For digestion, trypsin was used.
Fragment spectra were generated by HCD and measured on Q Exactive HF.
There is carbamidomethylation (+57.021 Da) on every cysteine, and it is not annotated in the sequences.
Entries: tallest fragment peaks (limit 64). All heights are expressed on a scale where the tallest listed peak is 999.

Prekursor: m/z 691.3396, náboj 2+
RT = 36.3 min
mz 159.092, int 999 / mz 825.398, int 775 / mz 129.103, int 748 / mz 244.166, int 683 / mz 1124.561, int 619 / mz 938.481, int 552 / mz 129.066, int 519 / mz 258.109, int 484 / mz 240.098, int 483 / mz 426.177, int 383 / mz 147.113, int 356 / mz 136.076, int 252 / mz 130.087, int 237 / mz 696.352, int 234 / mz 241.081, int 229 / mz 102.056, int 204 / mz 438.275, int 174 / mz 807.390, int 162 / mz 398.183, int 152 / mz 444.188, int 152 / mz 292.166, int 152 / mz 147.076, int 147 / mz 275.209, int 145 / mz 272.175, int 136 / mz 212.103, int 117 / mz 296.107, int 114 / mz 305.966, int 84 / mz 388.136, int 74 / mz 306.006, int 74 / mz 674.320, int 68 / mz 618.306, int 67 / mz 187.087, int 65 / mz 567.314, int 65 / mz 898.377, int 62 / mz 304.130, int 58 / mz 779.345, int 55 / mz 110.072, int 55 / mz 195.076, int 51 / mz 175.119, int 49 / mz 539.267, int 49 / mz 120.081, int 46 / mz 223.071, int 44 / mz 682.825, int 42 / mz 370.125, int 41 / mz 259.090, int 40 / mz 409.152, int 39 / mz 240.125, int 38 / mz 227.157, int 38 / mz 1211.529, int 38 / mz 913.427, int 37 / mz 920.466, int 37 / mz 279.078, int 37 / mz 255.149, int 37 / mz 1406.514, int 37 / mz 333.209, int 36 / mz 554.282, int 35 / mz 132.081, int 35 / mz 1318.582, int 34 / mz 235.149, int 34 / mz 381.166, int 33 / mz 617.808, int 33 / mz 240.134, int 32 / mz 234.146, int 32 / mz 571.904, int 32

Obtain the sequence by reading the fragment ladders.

In neutral form, the 2+ precursor at m/z 691.3396 has a mass of 1380.665 Da.

The y ions, taken from the C-terminus, build up from water plus a proton (19.018):
y1 147.113: +128.095 = K
y2 275.209: +128.096 = K
y3 438.275: +163.066 = Y
y4 567.314: +129.039 = E
y5 696.352: +129.038 = E
y6 825.398: +129.046 = E
y7 938.481: +113.083 = L/I
y8 1124.561: +186.080 = W
From the last y ion up to MH+: 257.11 = a gap that could be A + W, or E + Q

b ladder from the N-terminus, baseline proton = 1.007:
b2 258.109: +257.102 = a gap that could be A + W, or C(+57.02) + P, or E + Q
b3 444.188: +186.079 = W

That gives [gap 257.102]WLEEEYKK; these steps do not settle the rest. Read L as L or I.

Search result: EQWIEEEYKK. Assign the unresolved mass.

EQ weighs 257.101, for the gap of 257.102.
Whole peptide: calculated 1380.656 Da, measured 1380.665.

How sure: fairly confident, 90%
Matched peaks:
a1+	102.056
y1-H2O+	129.103
y1-NH3+	130.087
imm. Y	136.076
y1+	147.113
imm. W	159.092
b2-H2O+	240.098
b2-NH3+	241.081
b2+	258.109
y2+	275.209
internal YK	292.166
internal EEE-H2O	370.125
internal EEE	388.136
b3-H2O+	426.177
y3+	438.275
b3+	444.188
b4-H2O+	539.267
y4+	567.314
y9-H2O++	617.808
y9-NH3++	618.306
precursor-NH3++	682.825
y5+	696.352
y6-H2O+	807.390
y6+	825.398
y7-H2O+	920.466
y7+	938.481
y8+	1124.561